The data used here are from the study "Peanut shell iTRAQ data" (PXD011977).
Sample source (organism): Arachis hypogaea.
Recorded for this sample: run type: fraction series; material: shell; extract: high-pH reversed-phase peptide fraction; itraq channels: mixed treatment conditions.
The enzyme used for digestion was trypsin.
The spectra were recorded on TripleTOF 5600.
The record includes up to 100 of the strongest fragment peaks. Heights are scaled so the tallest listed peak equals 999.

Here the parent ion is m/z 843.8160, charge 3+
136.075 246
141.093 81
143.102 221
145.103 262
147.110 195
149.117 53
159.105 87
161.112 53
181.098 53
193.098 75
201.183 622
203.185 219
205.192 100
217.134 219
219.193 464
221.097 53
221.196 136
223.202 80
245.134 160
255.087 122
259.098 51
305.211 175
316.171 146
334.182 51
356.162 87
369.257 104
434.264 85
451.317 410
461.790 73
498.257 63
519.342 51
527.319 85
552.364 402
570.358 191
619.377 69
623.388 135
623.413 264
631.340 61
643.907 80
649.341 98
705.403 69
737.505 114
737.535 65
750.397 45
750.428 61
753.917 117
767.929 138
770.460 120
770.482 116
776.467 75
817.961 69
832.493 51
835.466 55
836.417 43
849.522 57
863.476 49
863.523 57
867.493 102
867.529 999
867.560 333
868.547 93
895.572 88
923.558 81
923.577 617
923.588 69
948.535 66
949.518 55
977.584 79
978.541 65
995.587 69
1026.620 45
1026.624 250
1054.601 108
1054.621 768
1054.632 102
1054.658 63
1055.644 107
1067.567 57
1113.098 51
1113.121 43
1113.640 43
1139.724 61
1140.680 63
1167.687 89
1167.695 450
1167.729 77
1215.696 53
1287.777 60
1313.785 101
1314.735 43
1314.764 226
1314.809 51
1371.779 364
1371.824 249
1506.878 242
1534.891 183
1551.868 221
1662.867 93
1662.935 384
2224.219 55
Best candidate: (+304.21)-K(+304.21)GEMIFGYQPFATK(+304.21), 65%; or (+304.21)-K(+304.21)GEMLFGYQPFATK(+304.21), 35%
Assigned peaks under the best match: 867.53 [y_5], 1054.62 [b_4], 923.58 [b_3], 1167.70 [b_5], 451.32 [y_1], 552.36 [y_2], 1662.94 [b_9], 1371.78 [b_7], 623.41 [y_3], 136.08 [imm(Y)], 1314.76 [b_6], 217.13 [internal MI-CO], 305.21 [intact tag], 245.13 [internal MI], 767.93 [b_8++], 770.48 [y_4], 737.51 [b_1], 369.26 [b_1++], 895.57 [a_3], 434.26 [y_5++], 977.58 [y_6-H2O], 995.59 [y_6], 978.54 [y_6-NH3], 849.52 [y_5-H2O], 1026.62 [a_4]